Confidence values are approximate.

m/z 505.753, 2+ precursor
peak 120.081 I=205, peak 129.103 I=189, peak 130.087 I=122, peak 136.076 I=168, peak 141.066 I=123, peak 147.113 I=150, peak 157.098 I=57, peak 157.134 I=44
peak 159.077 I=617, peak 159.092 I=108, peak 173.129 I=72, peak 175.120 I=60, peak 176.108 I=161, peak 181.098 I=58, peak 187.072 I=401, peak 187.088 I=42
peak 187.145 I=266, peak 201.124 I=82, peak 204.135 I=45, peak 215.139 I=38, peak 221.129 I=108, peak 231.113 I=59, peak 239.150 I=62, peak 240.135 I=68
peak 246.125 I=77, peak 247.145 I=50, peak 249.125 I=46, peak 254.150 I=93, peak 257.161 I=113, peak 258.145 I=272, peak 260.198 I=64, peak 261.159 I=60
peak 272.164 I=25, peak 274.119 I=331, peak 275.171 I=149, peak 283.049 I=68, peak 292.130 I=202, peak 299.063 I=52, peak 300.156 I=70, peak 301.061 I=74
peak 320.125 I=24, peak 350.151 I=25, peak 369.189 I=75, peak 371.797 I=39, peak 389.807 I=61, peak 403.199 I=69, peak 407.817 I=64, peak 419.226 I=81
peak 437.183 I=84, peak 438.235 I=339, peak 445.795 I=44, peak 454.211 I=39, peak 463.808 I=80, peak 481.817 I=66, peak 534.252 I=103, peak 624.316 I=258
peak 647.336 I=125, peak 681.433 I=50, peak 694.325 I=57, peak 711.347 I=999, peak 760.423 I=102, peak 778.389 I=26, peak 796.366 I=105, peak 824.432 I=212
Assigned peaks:
711.347: y5
159.077: a2
187.072: b2
438.235: y3
274.119: int SW
258.145: y2-NH3
624.316: y4
824.432: y6
292.130: int YQ
129.103: y1-H2O
136.076: imm. Y
147.113: y1
275.171: y2
130.087: y1-NH3
257.161: y2-H2O
159.092: imm. W
437.183: int SWY
201.124: int IS
246.125: int SW-CO
173.129: int IS-CO
300.156: b3
694.325: y5-NH3
272.164: a3
350.151: int WY
ID: DAISWYQK - 99%
Calculated mass: 1009.4869 Da
Cleavages seen: 6 of 7
Protein match: Protein PHTF1 (PHTF1, Q9UMS5)
Position in protein: 7-14
Precursor neutral mass: 1009.491 Da
Order not shown by the fragments: D1-A2

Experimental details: The sample comes from Homo sapiens. Protease used: trypsin. Fragmentation type: HCD.